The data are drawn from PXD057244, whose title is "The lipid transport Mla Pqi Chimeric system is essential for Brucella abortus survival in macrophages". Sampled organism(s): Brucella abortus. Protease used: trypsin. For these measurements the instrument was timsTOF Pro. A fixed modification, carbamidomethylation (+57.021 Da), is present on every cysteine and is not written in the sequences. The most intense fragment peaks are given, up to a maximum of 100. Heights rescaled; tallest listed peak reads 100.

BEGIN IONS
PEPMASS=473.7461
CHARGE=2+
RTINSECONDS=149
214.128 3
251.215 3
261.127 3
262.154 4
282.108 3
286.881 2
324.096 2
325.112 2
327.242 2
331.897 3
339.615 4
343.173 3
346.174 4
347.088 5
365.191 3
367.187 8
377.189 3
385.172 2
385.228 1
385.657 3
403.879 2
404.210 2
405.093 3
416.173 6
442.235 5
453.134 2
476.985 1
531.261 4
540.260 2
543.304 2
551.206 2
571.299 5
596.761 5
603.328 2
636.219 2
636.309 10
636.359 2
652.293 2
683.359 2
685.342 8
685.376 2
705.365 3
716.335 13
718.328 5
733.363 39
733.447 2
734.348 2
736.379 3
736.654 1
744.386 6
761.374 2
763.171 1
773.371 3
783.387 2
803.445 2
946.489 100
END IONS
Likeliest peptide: GRPPYNSR
Chance of being right: 98%
Other contenders: n/a
Precursor mass error: -0.4 ppm
Cleavages seen: 4 of 7
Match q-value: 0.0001
Species: Brucella abortus
Measured neutral mass: 945.478 Da
Stretches of unproven order: G1-R2, P4-Y5, S7-R8
Peak annotations:
* 214.128 = b2
* 261.127 = y4-H2O^2
* 262.154 = y2
* 343.173 = b6^2
* 367.187 = y6^2
* 543.304 = a5
* 571.299 = b5
* 636.309 = y5
* 685.342 = b6
* 716.335 = y6-NH3
* 733.363 = y6
* 946.489 = prec